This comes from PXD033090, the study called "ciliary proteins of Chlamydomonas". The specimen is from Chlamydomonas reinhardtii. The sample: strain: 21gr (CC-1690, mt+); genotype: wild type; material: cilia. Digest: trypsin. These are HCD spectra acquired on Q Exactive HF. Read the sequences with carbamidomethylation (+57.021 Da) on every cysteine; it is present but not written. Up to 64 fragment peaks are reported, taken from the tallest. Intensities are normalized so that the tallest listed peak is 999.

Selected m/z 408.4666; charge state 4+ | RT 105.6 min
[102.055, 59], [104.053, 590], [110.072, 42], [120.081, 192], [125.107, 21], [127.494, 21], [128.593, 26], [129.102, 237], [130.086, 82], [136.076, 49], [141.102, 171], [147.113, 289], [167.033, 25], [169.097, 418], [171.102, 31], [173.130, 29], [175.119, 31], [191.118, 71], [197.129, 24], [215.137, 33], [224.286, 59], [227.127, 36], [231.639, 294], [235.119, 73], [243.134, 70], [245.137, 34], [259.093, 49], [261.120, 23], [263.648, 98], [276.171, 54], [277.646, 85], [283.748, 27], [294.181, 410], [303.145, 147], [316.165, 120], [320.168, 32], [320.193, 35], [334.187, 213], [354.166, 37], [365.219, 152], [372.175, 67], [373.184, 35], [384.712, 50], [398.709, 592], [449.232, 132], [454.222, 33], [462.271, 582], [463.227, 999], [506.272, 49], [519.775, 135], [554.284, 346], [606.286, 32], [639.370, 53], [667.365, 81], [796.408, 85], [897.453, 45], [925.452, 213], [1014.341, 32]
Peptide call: YRPHLEELMPAFK
Confidence: very strong
Modifications: none; Calculated monoisotopic mass: 1629.8337 Da; Explained intensity: 89%; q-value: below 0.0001
Marked peaks: b7 2+ at 463.23; b6 2+ at 398.71; Imm-M at 104.05; y4 at 462.27; int PA at 169.10; y2 at 294.18; b4 at 554.28; y4 2+ at 231.64; y1 at 147.11; y1-H2O at 129.10; b7 at 925.45; b5 2+ at 334.19; Imm-F at 120.08; int PA-CO at 141.10; y3 at 365.22; b2-NH3 at 303.15; b8 2+ at 519.78; int PAF at 316.17; b4 2+ at 277.65; b6 at 796.41; y1-NH3 at 130.09; b5 at 667.37; int PH at 235.12; int LE at 243.13; int LEE at 372.18; Imm-E at 102.06; y2-H2O at 276.17; a5 at 639.37; Imm-Y at 136.08; int EE at 259.09; a7 at 897.45; Imm-H at 110.07; int LEE-H2O at 354.17; b7-H2O 2+ at 454.22; int LE-CO at 215.14; int PHLEE at 606.29